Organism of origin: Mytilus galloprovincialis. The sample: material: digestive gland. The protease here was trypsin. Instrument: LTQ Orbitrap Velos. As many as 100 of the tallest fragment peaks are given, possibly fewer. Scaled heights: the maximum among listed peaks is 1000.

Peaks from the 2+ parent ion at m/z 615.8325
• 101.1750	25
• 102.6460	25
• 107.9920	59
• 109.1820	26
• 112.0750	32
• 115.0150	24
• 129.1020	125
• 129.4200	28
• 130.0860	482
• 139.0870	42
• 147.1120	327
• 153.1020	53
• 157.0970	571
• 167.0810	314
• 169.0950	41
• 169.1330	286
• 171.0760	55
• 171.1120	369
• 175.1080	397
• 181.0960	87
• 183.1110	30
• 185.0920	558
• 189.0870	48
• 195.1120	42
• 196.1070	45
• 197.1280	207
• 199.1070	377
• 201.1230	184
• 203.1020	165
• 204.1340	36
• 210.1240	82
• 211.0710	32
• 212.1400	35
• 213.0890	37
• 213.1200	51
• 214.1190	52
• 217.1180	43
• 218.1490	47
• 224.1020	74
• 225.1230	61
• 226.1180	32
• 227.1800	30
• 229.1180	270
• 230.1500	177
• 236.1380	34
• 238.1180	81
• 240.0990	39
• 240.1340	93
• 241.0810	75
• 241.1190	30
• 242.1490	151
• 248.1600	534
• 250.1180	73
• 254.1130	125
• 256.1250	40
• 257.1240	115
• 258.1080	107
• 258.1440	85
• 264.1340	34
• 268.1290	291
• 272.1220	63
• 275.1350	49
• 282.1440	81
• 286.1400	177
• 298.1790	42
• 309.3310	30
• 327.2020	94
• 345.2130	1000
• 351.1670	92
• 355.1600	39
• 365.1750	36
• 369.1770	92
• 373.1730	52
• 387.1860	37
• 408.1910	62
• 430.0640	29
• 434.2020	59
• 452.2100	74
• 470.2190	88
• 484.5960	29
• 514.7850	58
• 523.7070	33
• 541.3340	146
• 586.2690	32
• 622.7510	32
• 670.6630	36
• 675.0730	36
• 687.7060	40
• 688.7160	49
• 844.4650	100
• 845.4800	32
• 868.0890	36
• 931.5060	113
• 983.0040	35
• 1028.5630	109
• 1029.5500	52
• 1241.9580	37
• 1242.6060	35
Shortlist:
#1 TTPSTTTPVPTK (prob. 99%)
Mods: none; Calculated mass: 1229.6503 Da; Explained intensity: 59%; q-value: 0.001; From protein: EF-hand domain-containing protein (MGAL_10B052765, A0A8B6EQ50); Protein positions: 12-23; Taxon: Mytilus galloprovincialis; Measured neutral mass: 1229.650 Da; Residues whose order the peaks leave open: P8-V9
Labelled peaks:
m/z 345.2130: y3
m/z 185.0920: b2-H2O
m/z 248.1600: y2
m/z 130.0860: y1-NH3
m/z 175.1080: a2
m/z 199.1070: int TP
m/z 171.1120: int TP-CO
m/z 147.1120: y1
m/z 268.1290: int TPS-H2O
m/z 169.1330: int PV-CO
m/z 197.1280: int PV
m/z 230.1500: y2-H2O
m/z 286.1400: int TPS
m/z 203.1020: b2
m/z 541.3340: y5
m/z 129.1020: y1-H2O
m/z 931.5060: y9
m/z 1028.5630: y10
m/z 844.4650: y8
m/z 327.2020: y3-H2O
m/z 369.1770: b4-H2O
m/z 470.2190: b5-H2O
m/z 181.0960: int TP-H2O
m/z 282.1440: b3-H2O
m/z 514.7850: y10^2
m/z 171.0760: int ST-H2O
m/z 189.0870: int ST
m/z 387.1860: b4